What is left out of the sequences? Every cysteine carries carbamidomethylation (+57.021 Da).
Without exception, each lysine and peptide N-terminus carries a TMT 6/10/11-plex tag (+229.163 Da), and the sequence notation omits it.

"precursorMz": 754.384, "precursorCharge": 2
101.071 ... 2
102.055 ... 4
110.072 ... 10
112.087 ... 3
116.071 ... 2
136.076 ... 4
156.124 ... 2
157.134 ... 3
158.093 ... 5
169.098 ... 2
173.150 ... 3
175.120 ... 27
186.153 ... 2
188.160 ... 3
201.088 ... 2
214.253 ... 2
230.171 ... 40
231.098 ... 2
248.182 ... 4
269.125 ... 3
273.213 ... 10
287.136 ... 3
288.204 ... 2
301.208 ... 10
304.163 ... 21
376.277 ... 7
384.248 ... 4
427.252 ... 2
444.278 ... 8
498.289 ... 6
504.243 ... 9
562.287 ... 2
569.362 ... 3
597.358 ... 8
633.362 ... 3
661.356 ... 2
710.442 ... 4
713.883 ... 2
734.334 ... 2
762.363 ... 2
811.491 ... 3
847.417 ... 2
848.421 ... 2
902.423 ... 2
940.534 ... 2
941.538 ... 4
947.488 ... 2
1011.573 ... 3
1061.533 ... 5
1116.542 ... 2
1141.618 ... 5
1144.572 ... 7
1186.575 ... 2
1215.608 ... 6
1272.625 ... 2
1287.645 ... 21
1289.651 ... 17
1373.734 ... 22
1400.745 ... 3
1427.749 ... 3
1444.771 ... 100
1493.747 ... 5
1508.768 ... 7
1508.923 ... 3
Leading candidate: AM(ox)NVLTEAEER
Assignment confidence: 0.99
Calculated mass: 1506.7551 Da
Explained intensity: 37%
Bond coverage: 7 of 10
Protein's organism: Homo sapiens
Residues the ladder does not order: M2-N3, T6-E7, A8-E9
Matched peaks: 102.055 (imm E), 112.087 (imm R-17), 158.093 (y1-17), 175.120 (y1), 230.171 (whole tag), 273.213 (a1), 287.136 (y2-17), 301.208 (b1), 304.163 (y2), 384.248 (b2-64), 498.289 (b3-64), 504.243 (y4), 562.287 (b3), 597.358 (b4-64), 633.362 (a4), 661.356 (b4), 710.442 (b5-64), 734.334 (y6), 811.491 (b6-64), 847.417 (y7), 940.534 (b7-64), 1011.573 (b8-64)

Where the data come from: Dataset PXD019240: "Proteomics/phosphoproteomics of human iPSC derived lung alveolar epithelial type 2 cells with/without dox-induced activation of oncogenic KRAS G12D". The specimen is from Homo sapiens. Conditions of this sample: strain: iPSC line with NKX2-1 GFP and SFTPC tdTomato reporters; material: iPSC-derived alveolar epithelial type 2 cells; genotype: doxycycline-inducible KRAS G12D in AAVS1; extract: whole proteome; tmt mix: doxycycline vs vehicle. The protein sample was treated with trypsin for digestion. Mass spectrometer: Q Exactive HF-X. The peak lists were processed by MaxQuant, which moves fragments of known charge to their 1+ m/z.